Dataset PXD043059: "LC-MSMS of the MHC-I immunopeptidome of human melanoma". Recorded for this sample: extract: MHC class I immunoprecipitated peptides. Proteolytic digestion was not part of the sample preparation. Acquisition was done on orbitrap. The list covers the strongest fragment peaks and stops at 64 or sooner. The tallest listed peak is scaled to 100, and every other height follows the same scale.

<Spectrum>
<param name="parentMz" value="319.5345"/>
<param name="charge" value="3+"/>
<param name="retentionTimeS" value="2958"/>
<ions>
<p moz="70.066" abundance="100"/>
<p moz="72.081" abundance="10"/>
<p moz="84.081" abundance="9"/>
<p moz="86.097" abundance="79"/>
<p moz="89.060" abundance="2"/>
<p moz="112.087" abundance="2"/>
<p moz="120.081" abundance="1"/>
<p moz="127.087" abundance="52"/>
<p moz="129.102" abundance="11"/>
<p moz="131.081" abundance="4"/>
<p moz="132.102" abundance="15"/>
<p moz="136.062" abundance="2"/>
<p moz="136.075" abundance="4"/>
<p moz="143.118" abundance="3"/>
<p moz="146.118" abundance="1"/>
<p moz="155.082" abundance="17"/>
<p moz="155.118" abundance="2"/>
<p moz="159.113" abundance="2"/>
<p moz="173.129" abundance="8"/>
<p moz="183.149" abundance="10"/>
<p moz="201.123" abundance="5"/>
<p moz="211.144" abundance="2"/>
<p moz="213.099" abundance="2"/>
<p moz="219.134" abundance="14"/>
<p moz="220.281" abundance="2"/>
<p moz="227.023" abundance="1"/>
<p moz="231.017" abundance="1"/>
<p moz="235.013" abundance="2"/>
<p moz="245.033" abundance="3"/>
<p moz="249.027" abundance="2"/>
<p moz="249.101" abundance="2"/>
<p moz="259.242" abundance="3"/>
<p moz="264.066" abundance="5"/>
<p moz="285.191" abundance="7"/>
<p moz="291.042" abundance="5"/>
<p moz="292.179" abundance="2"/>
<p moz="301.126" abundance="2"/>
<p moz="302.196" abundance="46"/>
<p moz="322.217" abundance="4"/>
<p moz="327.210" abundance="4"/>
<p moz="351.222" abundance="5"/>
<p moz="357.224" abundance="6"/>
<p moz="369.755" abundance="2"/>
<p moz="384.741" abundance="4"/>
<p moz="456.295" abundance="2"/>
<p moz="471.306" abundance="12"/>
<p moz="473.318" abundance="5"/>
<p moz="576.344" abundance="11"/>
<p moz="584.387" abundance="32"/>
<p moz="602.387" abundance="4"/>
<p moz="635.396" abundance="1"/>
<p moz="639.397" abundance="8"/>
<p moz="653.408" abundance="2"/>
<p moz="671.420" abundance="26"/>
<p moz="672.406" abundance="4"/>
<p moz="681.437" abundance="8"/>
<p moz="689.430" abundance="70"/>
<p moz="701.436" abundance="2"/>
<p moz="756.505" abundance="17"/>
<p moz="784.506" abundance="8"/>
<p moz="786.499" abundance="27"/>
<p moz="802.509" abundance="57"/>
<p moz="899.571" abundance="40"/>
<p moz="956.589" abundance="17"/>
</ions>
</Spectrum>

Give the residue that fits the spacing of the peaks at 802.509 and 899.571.
Gap of 97.062 observed, consistent with residue mass 97.053 for proline (P).

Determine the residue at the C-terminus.
L/I, leucine or isoleucine.

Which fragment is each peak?
70.066: immonium P, 86.097: immonium L/I, 689.430: y6, 802.509: y7, 127.087: a2, 899.571: y8, 584.387: y5-18, 671.420: y6-18, 956.589: prec, 155.082: b2, 132.102: y1, 219.134: y2, 471.306: int. SRVK, 183.149: int. PL-28, 72.081: immonium V, 84.081: immonium K-17, 681.437: int. PLSRVK, 784.506: y7-18, 357.224: int. LSR, 201.123: y2-18, 672.406: y6-17, 211.144: int. PL, 112.087: immonium R-17, 456.295: int. LSRV

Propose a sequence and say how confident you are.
{"GPLSRVKSL": "99%"}

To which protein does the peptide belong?
Lethal(2) giant larvae protein homolog 1 (LLGL1, Q15334), residues 648 to 656; it is shared, with other genes numbering 1.

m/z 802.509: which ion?
The annotation at m/z 802.509 is y7, which stands for the last 7 residues (LSRVKSL), charge 1+.